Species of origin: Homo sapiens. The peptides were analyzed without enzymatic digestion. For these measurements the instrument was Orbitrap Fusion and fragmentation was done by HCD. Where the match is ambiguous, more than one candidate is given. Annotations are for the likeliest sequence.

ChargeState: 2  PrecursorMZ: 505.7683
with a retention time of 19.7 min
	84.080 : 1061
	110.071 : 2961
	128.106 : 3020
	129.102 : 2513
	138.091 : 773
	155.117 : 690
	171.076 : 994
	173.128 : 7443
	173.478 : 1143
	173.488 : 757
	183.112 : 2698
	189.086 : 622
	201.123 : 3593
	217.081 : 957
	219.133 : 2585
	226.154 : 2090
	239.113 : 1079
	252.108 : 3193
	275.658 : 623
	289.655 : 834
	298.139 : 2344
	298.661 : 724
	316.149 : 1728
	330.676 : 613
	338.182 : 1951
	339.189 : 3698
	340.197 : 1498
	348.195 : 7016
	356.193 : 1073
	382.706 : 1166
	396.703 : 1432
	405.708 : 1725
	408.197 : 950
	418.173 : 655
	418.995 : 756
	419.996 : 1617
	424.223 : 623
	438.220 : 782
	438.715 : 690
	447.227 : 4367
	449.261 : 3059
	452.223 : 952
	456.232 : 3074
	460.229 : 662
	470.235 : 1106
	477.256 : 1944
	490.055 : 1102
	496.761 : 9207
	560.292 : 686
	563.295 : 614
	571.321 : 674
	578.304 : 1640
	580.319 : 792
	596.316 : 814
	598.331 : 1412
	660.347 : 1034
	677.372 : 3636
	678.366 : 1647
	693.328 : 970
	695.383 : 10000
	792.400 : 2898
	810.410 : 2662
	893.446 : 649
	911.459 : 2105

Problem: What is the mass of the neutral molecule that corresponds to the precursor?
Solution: 1009.522 Da, found by subtracting 1.00728 from the m/z and multiplying the difference by 2.

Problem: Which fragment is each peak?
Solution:
| m/z | ion |
|---|---|
| 219.133 | y2 +TV |
| 356.193 | y3 +H |
| 470.235 | y4 +N |
| 598.331 | y5 +K |
| 695.383 | y6 +P |
| 348.195 | y6^2+ |
| 810.410 | y7 +D |
| 405.708 | y7^2+ |
| 911.459 | y8 +T |
| 456.232 | y8^2+ |
| 201.123 | b2 +VT |
| 316.149 | b3 +D |
| 792.400 | b7 |
| 396.703 | b7^2+ |
| 893.446 | b8 +T |
| 447.227 | b8^2+ |
| 338.182 | y3-H2O |
| 452.223 | y4-H2O |
| 580.319 | y5-H2O |
| 677.372 | y6-H2O |
| 339.189 | y6-H2O^2+ |
| 183.112 | b2-H2O |
| 298.139 | b3-H2O |
| 438.220 | b8-H2O^2+ |
| 438.715 | b8-NH3^2+ |
| 173.128 | a2 |
| 496.761 | p-H2O^2+ |
| 189.086 | int TD-CO |
| 217.081 | int TD |
| 226.154 | int PK |
| 239.113 | int HT |
| 252.108 | int NH |
| 340.197 | int PKN |
| 477.256 | int PKNH |
| 578.304 | int PKNHT |
| 84.080 | K-NH3 immonium |
| 110.071 | H immonium |

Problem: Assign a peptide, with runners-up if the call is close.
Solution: VTDPKNHTV (confidence 99%)